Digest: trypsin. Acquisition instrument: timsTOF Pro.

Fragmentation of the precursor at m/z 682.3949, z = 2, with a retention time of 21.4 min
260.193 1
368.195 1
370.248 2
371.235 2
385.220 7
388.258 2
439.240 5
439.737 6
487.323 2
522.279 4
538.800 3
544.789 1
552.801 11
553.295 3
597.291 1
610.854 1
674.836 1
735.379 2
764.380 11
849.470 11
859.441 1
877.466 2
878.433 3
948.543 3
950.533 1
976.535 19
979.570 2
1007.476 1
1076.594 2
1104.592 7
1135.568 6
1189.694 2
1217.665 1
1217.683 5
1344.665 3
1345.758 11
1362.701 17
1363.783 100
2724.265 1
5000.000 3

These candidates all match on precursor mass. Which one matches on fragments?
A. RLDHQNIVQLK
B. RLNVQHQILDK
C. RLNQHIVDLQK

A, which is RLDHQNIVQLK.

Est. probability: 99%
Peak annotations: [(368.195, "b3-NH3+"), (370.248, "y3-H2O+"), (385.220, "b3+"), (388.258, "y3+"), (439.240, "b7++"), (487.323, "y4+"), (522.279, "b4+"), (538.800, "y9-H2O++"), (552.801, "b9++"), (764.380, "b6+"), (849.470, "a7+"), (877.466, "b7+"), (948.543, "a8+"), (976.535, "b8+"), (979.570, "y8+"), (1076.594, "y9-H2O+"), (1104.592, "b9+"), (1217.683, "b10+"), (1363.783, "parent+")]